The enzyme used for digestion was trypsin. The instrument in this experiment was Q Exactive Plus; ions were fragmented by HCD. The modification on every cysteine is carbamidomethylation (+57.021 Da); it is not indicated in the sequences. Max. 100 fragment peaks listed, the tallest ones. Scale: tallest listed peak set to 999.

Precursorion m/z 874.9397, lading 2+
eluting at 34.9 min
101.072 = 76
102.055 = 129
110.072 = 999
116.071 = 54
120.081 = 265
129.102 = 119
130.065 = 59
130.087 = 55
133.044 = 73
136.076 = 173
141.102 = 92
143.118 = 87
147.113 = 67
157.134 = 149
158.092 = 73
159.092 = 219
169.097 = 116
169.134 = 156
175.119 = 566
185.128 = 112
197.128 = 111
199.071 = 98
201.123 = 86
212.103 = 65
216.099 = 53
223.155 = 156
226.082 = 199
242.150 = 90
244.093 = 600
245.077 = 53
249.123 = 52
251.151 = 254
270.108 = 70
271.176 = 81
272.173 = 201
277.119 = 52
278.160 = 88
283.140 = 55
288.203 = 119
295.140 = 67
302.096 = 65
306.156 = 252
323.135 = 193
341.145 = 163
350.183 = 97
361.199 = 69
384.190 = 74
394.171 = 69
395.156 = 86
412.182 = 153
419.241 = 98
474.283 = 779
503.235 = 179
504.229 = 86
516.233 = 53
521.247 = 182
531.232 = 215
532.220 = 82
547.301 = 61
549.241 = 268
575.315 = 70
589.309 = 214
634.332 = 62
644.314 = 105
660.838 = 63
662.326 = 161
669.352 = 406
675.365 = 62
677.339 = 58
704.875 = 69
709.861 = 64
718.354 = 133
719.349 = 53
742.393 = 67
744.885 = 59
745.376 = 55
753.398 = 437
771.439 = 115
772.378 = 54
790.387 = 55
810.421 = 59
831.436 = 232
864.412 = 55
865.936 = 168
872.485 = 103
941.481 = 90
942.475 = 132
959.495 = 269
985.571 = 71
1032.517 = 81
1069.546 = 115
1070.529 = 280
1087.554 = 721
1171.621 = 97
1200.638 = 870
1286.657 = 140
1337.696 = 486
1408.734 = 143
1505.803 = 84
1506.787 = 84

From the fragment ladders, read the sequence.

Given a precursor m/z of 874.9397 and a charge of 2+, the neutral mass equals 1747.865 Da.

y fragments, read from the C-terminus, starting with one water and one proton (19.018):
y1 175.119: +156.101 = R
y2 288.203: +113.084 = L/I
y3 474.283: +186.080 = W
y4 589.309: +115.026 = D
y5 718.354: +129.045 = E
y6 831.436: +113.082 = L/I
y7 959.495: +128.059 = Q
y8 1087.554: +128.059 = Q
y9 1200.638: +113.084 = L/I
y10 1337.696: +137.058 = H
y11 1408.734: +71.038 = A
Going from the last y ion to the whole peptide (MH+): 340.14 = a gap of unknown composition

Stepping through the b ions from the N-terminus, beginning from a proton (1.007):
b2 244.093: +243.086 = maybe D + Q, or E + N, or G + W; order not shown
b3 341.145: +97.052 = P
b4 412.182: +71.037 = A
b5 549.241: +137.059 = H
b6 662.326: +113.085 = L/I
b7 790.387: +128.061 = Q

Reading, N- to C-terminus: (243.086 Da)PAHLQQLEDWLR (unresolved stretches are given as masses). Any L could be I.

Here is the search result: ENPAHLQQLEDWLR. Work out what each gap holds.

The gap of 243.086 is EN, calculated 243.086.
Calculated mass 1747.864 Da; observed 1747.865 Da.

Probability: 99%
Peak labels:
101.072	imm. Q
102.055	a1
110.072	imm. H
141.102	internal PA-CO
158.092	y1-NH3
159.092	imm. W
169.097	internal PA
175.119	y1
212.103	internal NP
216.099	a2
223.155	internal HL-CO
226.082	b2-H2O
242.150	internal LQ
244.093	b2
245.077	internal ED
251.151	internal HL
271.176	y2-NH3
283.140	internal NPA
288.203	y2
306.156	internal PAH
323.135	b3-H2O
341.145	b3
384.190	a4
394.171	b4-H2O
395.156	b4-NH3
412.182	b4
419.241	internal PAHL
474.283	y3
521.247	a5
531.232	b5-H2O
532.220	b5-NH3
547.301	internal PAHLQ
549.241	b5
589.309	y4
634.332	a6
644.314	b6-H2O
660.838	y10-NH3^2
662.326	b6
669.352	y10^2
704.875	y11^2
718.354	y5
744.885	y12-NH3^2
753.398	y12^2
772.378	b7-H2O
790.387	b7
810.421	y13^2
831.436	y6
865.936	precursor-H2O^2
941.481	y7-H2O
942.475	y7-NH3
959.495	y7
1069.546	y8-H2O
1070.529	y8-NH3
1087.554	y8
1200.638	y9
1337.696	y10
1408.734	y11